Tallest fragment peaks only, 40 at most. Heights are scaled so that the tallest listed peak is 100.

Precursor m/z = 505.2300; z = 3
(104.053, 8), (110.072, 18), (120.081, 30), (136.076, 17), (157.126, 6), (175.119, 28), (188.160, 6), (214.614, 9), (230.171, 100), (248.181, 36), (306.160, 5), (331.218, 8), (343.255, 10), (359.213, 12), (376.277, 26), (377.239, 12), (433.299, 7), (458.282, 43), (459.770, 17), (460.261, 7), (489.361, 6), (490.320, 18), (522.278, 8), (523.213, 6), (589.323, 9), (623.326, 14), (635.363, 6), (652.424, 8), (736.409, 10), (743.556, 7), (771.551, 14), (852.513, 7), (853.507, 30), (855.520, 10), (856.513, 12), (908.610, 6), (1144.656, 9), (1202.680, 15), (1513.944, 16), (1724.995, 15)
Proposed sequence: [+229.1629]-IDMSSNNGC[+57.0215]MR [0.99]
Mods: a TMT 6/10/11-plex tag on the N-terminus and carbamidomethylation on C9 | Precursor error: -0.3 ppm | Intensity explained: 33% | Backbone bonds with an ion: 6 of 10 | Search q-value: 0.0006 | Order taken from the database: S4-N7, G8-C9
Ion assignments:
- 230.17: tag ion
- 458.28: b2
- 175.12: y1
- 343.26: b1
- 589.32: b3
- 104.05: immonium M
- 523.21: y4
- 306.16: y2

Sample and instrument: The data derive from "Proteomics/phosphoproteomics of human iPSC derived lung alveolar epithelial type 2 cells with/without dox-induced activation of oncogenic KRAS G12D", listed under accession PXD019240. Biological source: Homo sapiens. Experimental condition: strain: iPSC line with NKX2-1 GFP and SFTPC tdTomato reporters; material: iPSC-derived alveolar epithelial type 2 cells; genotype: doxycycline-inducible KRAS G12D in AAVS1; extract: whole proteome; tmt mix: doxycycline vs vehicle. enzyme=trypsin. Instrument used: Q Exactive HF-X. Charge deconvolution was applied to those fragments whose charge was readable.